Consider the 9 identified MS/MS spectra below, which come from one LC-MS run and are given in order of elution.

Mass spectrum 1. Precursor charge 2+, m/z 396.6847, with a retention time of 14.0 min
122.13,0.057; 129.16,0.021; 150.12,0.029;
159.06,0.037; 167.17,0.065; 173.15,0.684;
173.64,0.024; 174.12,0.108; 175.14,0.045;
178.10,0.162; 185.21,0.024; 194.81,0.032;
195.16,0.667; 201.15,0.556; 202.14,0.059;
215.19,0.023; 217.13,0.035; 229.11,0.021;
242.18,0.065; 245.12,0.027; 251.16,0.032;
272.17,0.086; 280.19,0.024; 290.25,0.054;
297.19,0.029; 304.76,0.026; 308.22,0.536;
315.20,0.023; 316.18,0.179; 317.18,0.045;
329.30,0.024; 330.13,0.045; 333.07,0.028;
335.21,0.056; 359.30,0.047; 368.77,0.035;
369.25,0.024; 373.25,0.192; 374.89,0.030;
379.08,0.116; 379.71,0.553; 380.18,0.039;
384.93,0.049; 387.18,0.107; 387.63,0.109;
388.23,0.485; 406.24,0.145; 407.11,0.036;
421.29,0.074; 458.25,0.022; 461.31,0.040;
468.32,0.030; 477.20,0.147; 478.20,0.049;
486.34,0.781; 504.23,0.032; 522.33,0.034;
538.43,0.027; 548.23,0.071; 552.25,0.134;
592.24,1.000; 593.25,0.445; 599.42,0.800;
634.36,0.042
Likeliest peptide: SLDAAC[Carbamidomethyl]R
How sure: secure
Mods: carbamidomethylation on C6; Calculated mass: 791.3596 Da; Backbone bonds with an ion: 5 of 6; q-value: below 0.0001; Precursor neutral mass: 791.355 Da; Order not shown by the fragments: S1-L2
Labelled peaks: 592.24 [y5], 173.15 [a2], 201.15 [b2], 593.25 [y5 M+1], 316.18 [b3], 477.20 [y4], 406.24 [y3], 387.63 [p-H2O++], 387.18 [b4], 335.21 [y2], 478.20 [y4 M+1], 175.14 [y1], 407.11 [y3 M+1], 369.25 [b4-H2O], 458.25 [b5]

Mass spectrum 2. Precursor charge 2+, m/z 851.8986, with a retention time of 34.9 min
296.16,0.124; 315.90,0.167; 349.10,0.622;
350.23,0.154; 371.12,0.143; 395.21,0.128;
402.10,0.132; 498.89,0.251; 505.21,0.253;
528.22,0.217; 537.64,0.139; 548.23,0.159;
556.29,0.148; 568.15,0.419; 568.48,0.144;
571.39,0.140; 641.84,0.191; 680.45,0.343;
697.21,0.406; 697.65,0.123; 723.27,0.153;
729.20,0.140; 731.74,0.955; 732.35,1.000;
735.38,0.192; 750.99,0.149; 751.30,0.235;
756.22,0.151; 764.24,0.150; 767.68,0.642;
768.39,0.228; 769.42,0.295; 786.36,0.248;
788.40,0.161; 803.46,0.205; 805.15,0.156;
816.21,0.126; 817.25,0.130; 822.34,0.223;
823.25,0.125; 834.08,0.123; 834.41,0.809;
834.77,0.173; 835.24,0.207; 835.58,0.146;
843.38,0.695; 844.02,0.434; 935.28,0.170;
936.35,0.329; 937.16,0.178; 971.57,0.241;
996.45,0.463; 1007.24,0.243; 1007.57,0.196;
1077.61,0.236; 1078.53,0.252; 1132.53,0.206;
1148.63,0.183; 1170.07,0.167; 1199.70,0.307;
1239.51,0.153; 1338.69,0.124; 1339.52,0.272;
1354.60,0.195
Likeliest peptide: VAAPSEAAANSNDGVSSR
How sure: probable
Mods: none; Calculated mass: 1701.7918 Da; Backbone bonds with an ion: 7 of 17; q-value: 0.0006; Precursor neutral mass: 1701.783 Da; Order not shown by the fragments: V1-A3, P4-E6, N10-D13, G14-V15, S16-R18
Labelled peaks: 731.74 [y15++], 349.10 [y3], 697.21 [b8], 505.21 [y5], 1077.61 [y11], 768.39 [b9], 1354.60 [b15], 1148.63 [y12], 935.28 [y9], 350.23 [y3 M+1]

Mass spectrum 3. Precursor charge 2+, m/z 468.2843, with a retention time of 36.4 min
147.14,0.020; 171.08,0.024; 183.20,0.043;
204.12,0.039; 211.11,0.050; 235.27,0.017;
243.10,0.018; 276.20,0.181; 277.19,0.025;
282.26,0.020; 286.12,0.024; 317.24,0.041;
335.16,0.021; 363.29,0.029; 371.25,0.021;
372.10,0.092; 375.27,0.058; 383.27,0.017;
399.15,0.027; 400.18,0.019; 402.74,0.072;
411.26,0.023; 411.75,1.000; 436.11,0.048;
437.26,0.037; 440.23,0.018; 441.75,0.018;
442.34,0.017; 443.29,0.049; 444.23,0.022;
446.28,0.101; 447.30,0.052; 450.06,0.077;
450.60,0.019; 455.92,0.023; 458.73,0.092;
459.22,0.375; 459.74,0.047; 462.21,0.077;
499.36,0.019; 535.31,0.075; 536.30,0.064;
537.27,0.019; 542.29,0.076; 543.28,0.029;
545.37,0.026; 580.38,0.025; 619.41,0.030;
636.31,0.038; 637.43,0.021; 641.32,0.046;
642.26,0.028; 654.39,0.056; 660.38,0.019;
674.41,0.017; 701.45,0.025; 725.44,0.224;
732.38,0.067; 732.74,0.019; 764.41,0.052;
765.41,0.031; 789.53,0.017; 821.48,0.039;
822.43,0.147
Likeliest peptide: IPASHLLGK
How sure: secure
Mods: none; Calculated mass: 934.5600 Da; Backbone bonds with an ion: 5 of 8; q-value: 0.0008; Precursor neutral mass: 934.554 Da; Order not shown by the fragments: S4-L6, G8-K9
Labelled peaks: 411.75 [y8++], 459.22 [p-H2O++], 725.44 [y7], 822.43 [y8], 732.38 [b7], 654.39 [y6], 211.11 [b2], 183.20 [a2], 317.24 [y3], 204.12 [y2], 636.31 [y6-H2O], 619.41 [b6]

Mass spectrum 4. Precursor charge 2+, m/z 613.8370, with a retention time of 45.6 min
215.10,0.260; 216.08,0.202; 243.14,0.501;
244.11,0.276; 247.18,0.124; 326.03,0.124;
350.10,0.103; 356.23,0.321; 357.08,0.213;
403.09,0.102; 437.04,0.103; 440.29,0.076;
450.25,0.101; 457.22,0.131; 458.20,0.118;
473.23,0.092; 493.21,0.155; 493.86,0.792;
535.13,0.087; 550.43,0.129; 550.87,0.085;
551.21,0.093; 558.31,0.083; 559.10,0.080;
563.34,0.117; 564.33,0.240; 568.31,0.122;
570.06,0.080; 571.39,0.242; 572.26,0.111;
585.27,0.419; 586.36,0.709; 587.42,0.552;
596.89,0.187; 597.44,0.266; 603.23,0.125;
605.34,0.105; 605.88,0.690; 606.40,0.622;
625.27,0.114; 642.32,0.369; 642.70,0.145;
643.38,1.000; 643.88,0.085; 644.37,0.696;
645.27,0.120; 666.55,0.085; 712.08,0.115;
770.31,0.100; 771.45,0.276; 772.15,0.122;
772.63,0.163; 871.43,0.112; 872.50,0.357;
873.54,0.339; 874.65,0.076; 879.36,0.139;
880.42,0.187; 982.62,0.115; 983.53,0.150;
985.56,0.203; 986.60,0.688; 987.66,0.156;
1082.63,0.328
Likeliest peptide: IELTQGPNQVK
How sure: probable
Mods: none; Calculated mass: 1225.6667 Da; Backbone bonds with an ion: 5 of 10; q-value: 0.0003; Precursor neutral mass: 1225.659 Da; Order not shown by the fragments: I1-E2, P7-K11
Labelled peaks: 243.14 [b2], 585.27 [y5], 642.32 [y6], 356.23 [b3], 215.10 [a2], 457.22 [b4], 568.31 [b5-NH3 or y5-NH3], 625.27 [b6-NH3 or y6-NH3], 871.43 [y8], 770.31 [y7], 440.29 [b4-NH3]

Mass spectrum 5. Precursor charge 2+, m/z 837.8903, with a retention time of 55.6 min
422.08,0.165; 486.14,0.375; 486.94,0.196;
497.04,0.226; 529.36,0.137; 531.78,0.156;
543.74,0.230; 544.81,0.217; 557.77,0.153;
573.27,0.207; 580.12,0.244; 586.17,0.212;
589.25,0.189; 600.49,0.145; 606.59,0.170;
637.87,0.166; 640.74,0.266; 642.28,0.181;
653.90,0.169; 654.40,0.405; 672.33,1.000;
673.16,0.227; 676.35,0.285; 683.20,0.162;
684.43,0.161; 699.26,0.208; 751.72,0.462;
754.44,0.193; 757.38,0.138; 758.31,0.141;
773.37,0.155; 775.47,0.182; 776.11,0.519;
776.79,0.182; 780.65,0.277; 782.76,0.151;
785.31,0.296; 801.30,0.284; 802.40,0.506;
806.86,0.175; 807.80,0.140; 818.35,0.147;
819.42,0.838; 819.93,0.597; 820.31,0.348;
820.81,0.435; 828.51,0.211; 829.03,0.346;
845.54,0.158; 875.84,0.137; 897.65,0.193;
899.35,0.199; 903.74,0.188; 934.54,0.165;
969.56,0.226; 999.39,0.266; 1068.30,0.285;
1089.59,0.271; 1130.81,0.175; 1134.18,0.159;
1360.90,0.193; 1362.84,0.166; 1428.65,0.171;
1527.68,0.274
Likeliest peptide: WGAAAEDANLSSQQAR
How sure: probable
Mods: none; Calculated mass: 1673.7758 Da; Backbone bonds with an ion: 4 of 15; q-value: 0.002; Precursor neutral mass: 1673.766 Da; Order not shown by the fragments: W1-A3, A4-E6, D7-L10, S12-R16
Labelled peaks: 829.03 [p-H2O++], 676.35 [y6], 1089.59 [y10], 999.39 [b10], 586.17 [b6], 1360.90 [y13], 754.44 [b8-H2O], 589.25 [y5], 683.20 [b7-H2O]

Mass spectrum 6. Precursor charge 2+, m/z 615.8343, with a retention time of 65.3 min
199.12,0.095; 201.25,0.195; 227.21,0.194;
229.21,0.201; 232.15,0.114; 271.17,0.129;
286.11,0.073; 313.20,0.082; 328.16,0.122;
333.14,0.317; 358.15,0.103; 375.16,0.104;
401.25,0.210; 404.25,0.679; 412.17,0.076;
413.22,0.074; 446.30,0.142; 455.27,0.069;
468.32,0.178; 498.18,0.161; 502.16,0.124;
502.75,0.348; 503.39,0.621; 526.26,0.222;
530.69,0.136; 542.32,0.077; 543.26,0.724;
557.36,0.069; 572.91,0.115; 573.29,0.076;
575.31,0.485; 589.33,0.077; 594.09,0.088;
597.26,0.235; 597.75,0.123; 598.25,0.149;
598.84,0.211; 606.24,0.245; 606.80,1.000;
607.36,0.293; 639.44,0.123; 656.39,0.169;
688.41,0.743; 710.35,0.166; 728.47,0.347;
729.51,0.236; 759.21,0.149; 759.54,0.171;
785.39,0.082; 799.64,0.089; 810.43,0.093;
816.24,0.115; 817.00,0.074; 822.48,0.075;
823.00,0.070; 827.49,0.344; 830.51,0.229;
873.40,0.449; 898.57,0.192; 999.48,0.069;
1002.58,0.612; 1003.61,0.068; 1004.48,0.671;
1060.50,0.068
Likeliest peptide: VEGDTLLVATGR
How sure: secure
Mods: none; Calculated mass: 1229.6616 Da; Backbone bonds with an ion: 8 of 11; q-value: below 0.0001; Precursor neutral mass: 1229.654 Da; Order not shown by the fragments: V1-E2, G11-R12
Labelled peaks: 606.80 [p-H2O++], 404.25 [y4], 503.39 [y5], 1002.58 [y10], 728.47 [b7], 827.49 [b8], 333.14 [y3], 729.51 [y7], 597.26 [b6-H2O], 830.51 [y8], 401.25 [b4], 229.21 [b2], 201.25 [a2], 898.57 [b9], 710.35 [b7-H2O], 502.16 [b5 or y10++], 232.15 [y2], 286.11 [b3], 557.36 [y11-H2O++], 999.48 [b10], 1003.61 [y10 M+1]

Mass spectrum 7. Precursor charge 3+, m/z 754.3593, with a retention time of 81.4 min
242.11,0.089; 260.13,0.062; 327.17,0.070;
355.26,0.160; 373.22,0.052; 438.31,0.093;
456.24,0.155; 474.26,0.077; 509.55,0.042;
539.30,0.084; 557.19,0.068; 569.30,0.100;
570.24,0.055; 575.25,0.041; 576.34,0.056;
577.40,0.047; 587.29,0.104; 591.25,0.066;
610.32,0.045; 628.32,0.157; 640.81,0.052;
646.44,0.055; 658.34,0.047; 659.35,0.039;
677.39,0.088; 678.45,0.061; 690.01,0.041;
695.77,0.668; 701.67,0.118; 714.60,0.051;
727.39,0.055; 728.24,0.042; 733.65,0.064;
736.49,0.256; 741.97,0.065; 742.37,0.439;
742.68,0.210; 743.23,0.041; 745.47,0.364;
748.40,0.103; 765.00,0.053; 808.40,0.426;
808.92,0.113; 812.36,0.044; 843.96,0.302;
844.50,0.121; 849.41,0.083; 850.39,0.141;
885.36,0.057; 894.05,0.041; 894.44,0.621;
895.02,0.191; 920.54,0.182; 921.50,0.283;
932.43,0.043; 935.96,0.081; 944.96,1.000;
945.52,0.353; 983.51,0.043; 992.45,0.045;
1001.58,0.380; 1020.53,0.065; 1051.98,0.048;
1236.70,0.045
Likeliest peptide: TGTLTTASM[Oxidation]TVYHETAATFNK
How sure: secure
Mods: oxidation on M9; Calculated mass: 2260.0682 Da; Backbone bonds with an ion: 9 of 20; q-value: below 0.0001; Precursor neutral mass: 2260.056 Da; Order not shown by the fragments: T1-G2, M9-T10, Y12-K21
Labelled peaks: 944.96 [y17++], 894.44 [y16++], 808.40 [y14++], 843.96 [y15++], 355.26 [b4-H2O], 628.32 [b7-H2O], 456.24 [b5-H2O], 701.67 [y19+++], 748.40 [p-H2O+++], 242.11 [b3-H2O], 539.30 [y14+++], 935.96 [y17-H2O++], 474.26 [b5], 591.25 [y10++], 260.13 [b3], 646.44 [b7], 765.00 [y13++], 373.22 [b4], 640.81 [y11++], 1051.98 [y19++], 575.25 [b6]

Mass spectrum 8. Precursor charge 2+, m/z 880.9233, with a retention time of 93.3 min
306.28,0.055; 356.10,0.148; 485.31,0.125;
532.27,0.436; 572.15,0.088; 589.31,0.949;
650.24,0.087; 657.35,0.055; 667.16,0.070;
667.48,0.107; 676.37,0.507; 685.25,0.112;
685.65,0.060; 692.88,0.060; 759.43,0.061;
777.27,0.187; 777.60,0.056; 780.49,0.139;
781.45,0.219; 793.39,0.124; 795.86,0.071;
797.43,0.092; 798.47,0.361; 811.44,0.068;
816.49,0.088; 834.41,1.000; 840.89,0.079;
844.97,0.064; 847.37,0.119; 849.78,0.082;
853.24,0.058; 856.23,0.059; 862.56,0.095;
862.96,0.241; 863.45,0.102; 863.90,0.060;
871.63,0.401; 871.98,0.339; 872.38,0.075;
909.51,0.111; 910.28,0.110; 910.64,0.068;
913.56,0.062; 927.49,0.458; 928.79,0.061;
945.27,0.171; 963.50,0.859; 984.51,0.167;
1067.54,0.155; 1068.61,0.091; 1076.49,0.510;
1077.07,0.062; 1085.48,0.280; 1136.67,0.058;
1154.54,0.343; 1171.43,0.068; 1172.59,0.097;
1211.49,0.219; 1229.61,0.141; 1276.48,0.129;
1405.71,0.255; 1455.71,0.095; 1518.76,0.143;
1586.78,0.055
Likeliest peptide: NQIESLIEGTSGPEMR
How sure: secure
Mods: none; Calculated mass: 1759.8411 Da; Backbone bonds with an ion: 13 of 15; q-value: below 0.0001; Precursor neutral mass: 1759.832 Da; Order not shown by the fragments: N1-Q2, P13-E14
Labelled peaks: 834.41 [y8], 589.31 [y5], 963.50 [y9], 1076.49 [y10], 676.37 [y6], 927.49 [b8], 532.27 [y4], 871.63 [p-H2O++], 798.47 [b7], 1154.54 [b11-H2O], 1085.48 [b10], 1405.71 [y13], 781.45 [b7-NH3], 777.27 [y7], 984.51 [b9], 1067.54 [b10-H2O], 356.10 [b3], 1518.76 [y14], 1229.61 [b12], 780.49 [b7-H2O], 485.31 [b4], 685.25 [b6], 909.51 [b8-H2O], 667.48 [b6-H2O], 1172.59 [b11], 1455.71 [b14], 1068.61 [b10-H2O M+1], 572.15 [b5], 759.43 [y7-H2O], 306.28 [y2], 1586.78 [b15], 657.35 [a6]

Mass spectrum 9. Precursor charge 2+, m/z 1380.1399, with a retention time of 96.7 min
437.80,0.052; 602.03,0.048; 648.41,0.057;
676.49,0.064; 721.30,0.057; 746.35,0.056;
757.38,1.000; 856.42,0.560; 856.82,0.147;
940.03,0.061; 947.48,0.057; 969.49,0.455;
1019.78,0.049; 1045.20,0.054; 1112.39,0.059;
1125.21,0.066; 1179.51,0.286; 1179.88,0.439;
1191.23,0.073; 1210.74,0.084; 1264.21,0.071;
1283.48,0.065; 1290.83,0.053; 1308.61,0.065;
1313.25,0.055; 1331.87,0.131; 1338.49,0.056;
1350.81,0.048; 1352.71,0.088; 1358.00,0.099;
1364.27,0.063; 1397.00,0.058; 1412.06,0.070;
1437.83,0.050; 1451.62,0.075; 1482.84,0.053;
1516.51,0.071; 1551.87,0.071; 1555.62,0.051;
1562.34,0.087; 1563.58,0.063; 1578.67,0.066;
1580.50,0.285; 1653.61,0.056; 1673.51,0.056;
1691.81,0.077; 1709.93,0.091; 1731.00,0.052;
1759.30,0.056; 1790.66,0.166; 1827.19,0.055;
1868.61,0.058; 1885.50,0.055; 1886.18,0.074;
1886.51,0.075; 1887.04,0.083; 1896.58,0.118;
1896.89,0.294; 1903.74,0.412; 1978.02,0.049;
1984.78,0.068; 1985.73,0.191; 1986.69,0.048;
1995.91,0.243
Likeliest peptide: SGSC[Carbamidomethyl]C[Carbamidomethyl]VLVSEENEEPIIVPEEVAGR
How sure: probable
Mods: carbamidomethylation on C4 and carbamidomethylation on C5; Calculated mass: 2758.2790 Da; Backbone bonds with an ion: 9 of 24; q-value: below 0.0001; Precursor neutral mass: 2758.265 Da; Order not shown by the fragments: S1-L7, S9-E11, P15-I16, P19-R25
Labelled peaks: 757.38 [y7], 856.42 [y8], 969.49 [y9], 1179.88 [y11], 1903.74 [b17], 1896.89 [y17], 1580.50 [b14], 1995.91 [y18], 1985.73 [b18-NH3], 1790.66 [b16], 1562.34 [b14-H2O], 1451.62 [b13], 1551.87 [y14], 1984.78 [b18-H2O], 1308.61 [y12], 746.35 [b7-H2O], 1290.83 [y12-H2O], 1437.83 [y13], 1978.02 [y18-H2O], 1986.69 [b18-NH3 M+1]

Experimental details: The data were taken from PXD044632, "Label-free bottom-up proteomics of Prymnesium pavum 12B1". Species sampled: Prymnesium parvum. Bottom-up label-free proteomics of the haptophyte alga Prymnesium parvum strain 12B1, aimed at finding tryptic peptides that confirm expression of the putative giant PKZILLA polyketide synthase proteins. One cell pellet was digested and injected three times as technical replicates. The sample: strain: 12B1; material: lyophilized cell pellet; extract: tryptic peptides (urea/SDS lysate). Proteins were proteolysed with trypsin. Fragmentation: CID; instrument: Orbitrap Fusion. Fragment masses are of low resolution, good to about 0.5 m/z.